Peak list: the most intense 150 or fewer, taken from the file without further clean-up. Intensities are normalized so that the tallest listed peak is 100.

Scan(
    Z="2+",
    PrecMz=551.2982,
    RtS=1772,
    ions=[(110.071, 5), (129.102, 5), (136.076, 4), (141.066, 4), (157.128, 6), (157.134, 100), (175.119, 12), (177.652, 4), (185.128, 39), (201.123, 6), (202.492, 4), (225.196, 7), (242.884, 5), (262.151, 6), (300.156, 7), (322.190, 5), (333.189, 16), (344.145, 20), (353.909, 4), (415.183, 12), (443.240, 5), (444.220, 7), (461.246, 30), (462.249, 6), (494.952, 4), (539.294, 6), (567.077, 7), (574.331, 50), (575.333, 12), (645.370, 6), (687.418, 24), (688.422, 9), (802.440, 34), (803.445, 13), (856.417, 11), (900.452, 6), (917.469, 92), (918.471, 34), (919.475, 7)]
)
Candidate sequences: {"ALDDLLQASR": "almost certain, 99%"}
Modifications: none
Cleavages seen: 8 of 9
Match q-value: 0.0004
Peak identities: 175.119: y1 | 262.151: y2 | 333.189: y3 | 461.246: y4 | 574.331: y5 | 687.418: y6 | 802.440: y7 | 917.469: y8 | 185.128: b2 | 300.156: b3 | 415.183: b4 | 443.240: y4-H2O | 444.220: y4-NH3 | 157.134: a2 | 344.145: internal LDD | 462.249: y4 M+1 | 575.333: y5 M+1 | 688.422: y6 M+1 | 803.445: y7 M+1 | 918.471: y8 M+1 | 919.475: y8 M+2

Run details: The peptides result from digestion with trypsin. Spectra from Q Exactive.